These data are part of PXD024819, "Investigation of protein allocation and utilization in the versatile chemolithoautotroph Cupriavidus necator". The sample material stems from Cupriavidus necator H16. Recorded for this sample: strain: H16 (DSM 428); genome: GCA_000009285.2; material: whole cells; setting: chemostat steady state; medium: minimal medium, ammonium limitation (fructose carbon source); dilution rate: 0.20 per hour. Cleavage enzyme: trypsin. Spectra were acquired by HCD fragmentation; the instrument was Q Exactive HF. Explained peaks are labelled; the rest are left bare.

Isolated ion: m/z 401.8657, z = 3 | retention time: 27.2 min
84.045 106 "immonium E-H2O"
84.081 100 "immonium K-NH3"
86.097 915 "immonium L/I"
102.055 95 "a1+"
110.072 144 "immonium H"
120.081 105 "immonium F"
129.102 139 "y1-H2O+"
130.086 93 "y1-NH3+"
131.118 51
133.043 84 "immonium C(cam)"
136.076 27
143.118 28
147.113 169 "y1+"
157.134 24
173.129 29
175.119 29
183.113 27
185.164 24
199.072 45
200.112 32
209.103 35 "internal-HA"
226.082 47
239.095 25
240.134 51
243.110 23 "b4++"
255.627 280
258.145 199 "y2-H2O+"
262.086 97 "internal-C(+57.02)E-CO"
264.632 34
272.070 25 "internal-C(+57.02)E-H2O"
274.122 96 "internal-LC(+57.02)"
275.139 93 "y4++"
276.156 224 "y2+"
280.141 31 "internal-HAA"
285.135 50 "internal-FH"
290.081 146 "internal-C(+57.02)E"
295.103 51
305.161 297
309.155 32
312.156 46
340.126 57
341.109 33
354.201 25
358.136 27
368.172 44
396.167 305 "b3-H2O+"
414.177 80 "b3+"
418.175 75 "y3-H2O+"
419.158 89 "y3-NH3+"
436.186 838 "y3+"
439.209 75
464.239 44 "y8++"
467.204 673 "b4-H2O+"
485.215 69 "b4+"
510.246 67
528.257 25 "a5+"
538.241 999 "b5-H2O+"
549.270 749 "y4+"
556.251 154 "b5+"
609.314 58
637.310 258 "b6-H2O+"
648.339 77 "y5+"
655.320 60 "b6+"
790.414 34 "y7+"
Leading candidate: EFHAAVLC(+57.02)EK, very high
Mods: carbamidomethylation on C8
Molecular formula: C53H82N14O16S
Calculated monoisotopic mass: 1202.5754 Da
Share of listed intensity explained: 83%
Bond coverage: 8 of 9
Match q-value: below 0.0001
Measured neutral mass: 1202.575 Da
Stretches of unproven order: E1-F2